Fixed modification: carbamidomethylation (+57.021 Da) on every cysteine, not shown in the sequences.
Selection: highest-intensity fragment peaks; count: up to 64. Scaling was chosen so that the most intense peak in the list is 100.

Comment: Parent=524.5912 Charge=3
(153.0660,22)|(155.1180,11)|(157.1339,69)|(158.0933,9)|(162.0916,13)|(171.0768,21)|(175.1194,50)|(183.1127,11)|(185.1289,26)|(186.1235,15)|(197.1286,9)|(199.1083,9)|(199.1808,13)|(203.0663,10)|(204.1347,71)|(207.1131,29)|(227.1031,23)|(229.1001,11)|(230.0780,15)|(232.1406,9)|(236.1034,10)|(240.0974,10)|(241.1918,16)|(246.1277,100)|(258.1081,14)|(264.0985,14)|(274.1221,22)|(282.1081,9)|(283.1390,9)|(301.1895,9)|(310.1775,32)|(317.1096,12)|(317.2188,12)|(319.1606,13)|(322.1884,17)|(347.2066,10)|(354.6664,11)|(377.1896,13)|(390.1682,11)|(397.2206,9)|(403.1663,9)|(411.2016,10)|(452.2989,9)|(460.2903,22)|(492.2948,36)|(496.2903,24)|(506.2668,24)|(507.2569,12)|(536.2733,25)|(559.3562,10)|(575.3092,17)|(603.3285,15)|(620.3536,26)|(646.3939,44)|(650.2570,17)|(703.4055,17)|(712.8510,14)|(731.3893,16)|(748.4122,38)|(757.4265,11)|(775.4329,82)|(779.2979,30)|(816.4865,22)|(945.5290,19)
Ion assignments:
- 204.13: y2
- 317.22: y3
- 575.31: y5
- 703.41: y6
- 816.49: y7
- 945.53: y8
- 712.85: y12++
- 186.12: y2-H2O
- 207.11: a2
Peptide call: FSDNYELKEELGK [90%]
Modifications: none; Chemical formula: C70H106N16O25; Calculated monoisotopic mass: 1570.7515 Da

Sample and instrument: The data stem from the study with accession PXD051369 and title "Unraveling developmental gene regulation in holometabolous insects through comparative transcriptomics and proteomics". Sample from Bombyx mori. The protein sample was treated with trypsin for digestion. The instrument in this experiment was Orbitrap Exploris 480; ions were fragmented by HCD.